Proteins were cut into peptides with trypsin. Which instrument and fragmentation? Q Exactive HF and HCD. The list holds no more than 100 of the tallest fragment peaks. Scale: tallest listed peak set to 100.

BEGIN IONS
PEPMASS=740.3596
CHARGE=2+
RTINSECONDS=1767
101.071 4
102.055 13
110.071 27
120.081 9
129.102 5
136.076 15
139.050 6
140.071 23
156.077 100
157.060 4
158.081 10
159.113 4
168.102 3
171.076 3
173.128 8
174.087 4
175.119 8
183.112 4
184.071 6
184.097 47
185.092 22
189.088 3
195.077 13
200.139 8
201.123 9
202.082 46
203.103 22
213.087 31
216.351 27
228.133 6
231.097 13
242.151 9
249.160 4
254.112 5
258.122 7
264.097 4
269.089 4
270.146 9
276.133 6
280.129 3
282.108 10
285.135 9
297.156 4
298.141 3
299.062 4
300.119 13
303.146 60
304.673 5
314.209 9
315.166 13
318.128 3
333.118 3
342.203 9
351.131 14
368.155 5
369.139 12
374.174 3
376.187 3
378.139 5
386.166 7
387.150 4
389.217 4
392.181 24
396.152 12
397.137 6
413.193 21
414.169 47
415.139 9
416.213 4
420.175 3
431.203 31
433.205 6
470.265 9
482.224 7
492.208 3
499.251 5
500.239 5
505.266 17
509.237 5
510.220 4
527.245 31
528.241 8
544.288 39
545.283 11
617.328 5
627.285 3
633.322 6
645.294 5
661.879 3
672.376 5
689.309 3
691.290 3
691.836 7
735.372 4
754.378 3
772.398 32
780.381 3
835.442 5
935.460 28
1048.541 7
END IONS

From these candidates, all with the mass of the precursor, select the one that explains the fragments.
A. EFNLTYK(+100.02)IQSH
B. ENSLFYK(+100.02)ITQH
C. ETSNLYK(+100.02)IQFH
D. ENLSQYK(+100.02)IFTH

Option: C; peptide: ETSNLYK(+100.02)IQFH.

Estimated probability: 90%
Assignments:
156.077 y1
303.146 y2
431.203 y3
544.288 y4
772.398 y5
935.460 y6
1048.541 y7
231.097 b2
318.128 b3
285.135 y2-H2O
413.193 y3-H2O
213.087 b2-H2O
300.119 b3-H2O
415.139 b4-NH3
527.245 b5-H2O
691.290 b6-NH3
102.055 a1
203.103 a2
171.076 TS-H2O internal
174.087 SN-CO internal
184.071 SN-H2O internal
189.088 TS internal
200.139 NL-CO internal
202.082 SN internal
228.133 NL internal
242.151 IQ internal
276.133 QF internal
297.156 SNL-H2O internal
314.209 K(+100.02)I-CO internal
315.166 SNL internal
342.203 K(+100.02)I internal
389.217 IQF internal
392.181 YK(+100.02) internal
416.213 TSNL internal
505.266 LYK(+100.02) internal
617.328 K(+100.02)IQF internal
633.322 YK(+100.02)IQ internal
101.071 imm. Q
110.071 imm. H
120.081 imm. F
136.076 imm. Y